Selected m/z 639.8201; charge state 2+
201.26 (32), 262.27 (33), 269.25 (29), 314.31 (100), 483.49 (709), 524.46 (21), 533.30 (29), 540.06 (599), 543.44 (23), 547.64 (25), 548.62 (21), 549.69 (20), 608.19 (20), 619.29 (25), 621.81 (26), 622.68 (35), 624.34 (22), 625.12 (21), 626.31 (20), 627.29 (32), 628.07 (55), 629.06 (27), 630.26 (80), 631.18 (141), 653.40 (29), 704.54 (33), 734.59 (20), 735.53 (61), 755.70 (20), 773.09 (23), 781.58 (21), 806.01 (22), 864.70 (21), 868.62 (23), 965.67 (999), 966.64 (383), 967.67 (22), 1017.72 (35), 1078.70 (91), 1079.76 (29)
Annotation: 262.27 = y2, 524.46 = y4, 653.40 = y5, 781.58 = y6, 868.62 = y7, 965.67 = y8, 483.49 = y8^2, 1078.70 = y9, 540.06 = y9^2, 201.26 = b2, 314.31 = b3, 1017.72 = b9, 631.18 = prec-18^2, 966.64 = y8 M+1, 1079.76 = y9 M+1
Sequence: SLLPSQEFDSR
Reliability: 99%
Mods: none; Molecular formula: C55H87N15O20; Error: +0.4 ppm; Intensity explained: 82%; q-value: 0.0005; Protein's organism: Selaginella moellendorffii

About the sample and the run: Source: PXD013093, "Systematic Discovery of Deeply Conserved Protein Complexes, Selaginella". Derived from Selaginella moellendorffii. Sample details: run type: fraction series; material: green tissue; extract: native protein extract, size exclusion chromatography; fraction: SEC fraction 23. The proteins were cleaved with trypsin. These spectra were measured on Orbitrap Fusion Lumos. Low-resolution MS/MS; allow 0.5 m/z on fragment masses.